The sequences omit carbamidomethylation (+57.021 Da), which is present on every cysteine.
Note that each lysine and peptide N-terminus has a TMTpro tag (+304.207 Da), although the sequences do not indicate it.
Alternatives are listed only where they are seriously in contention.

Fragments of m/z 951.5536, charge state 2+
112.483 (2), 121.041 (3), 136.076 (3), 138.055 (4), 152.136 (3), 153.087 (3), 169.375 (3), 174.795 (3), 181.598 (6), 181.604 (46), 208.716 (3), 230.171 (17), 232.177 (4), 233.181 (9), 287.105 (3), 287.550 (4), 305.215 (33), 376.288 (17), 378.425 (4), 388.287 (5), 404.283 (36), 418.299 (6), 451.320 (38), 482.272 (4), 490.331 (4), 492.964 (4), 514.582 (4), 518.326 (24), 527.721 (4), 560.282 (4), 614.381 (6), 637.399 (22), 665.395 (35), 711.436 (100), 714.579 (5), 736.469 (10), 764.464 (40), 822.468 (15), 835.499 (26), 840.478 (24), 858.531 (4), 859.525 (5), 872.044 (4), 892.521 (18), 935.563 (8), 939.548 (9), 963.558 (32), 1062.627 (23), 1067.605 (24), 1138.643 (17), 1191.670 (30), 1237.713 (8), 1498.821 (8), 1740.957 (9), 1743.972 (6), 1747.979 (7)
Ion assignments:
* 451.320 = y1
* 614.381 = y2
* 711.436 = y3
* 840.478 = y4
* 939.548 = y5
* 1067.605 = y7
* 1138.643 = y8
* 1237.713 = y9
* 1498.821 = y11
* 404.283 = b1
* 518.326 = b2
* 665.395 = b3
* 764.464 = b4
* 835.499 = b5
* 892.521 = b6
* 963.558 = b7
* 1062.627 = b8
* 1191.670 = b9
* 822.468 = y4-H2O
* 376.288 = a1
* 490.331 = a2
* 637.399 = a3
* 736.469 = a4
* 935.563 = a7
* 136.076 = imm Y
* 305.215 = intact tag
Candidates, best first:
1. VNFVAGAVEPYK (near certain)
Mods: only the fixed ones
Chemical formula: C77[13C]14H142N16[15N]4O23
Monoisotopic mass: 1901.0908 Da
Matched intensity: 77%
Backbone bonds with an ion: 11 of 11
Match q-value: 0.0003
Source protein: V-type proton ATPase subunit a (Tcirg1, Q91W06)
Organism: Mus musculus
Precursor neutral mass: 1901.093 Da
Residues whose order the peaks leave open: none

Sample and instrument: The sample was prepared from Mus musculus. Experimental condition: multiplex: pooled TMTpro-16plex channels of mixed experimental conditions. Digestion was done with trypsin. Fragmentation was carried out by HCD, with Orbitrap Eclipse as the instrument.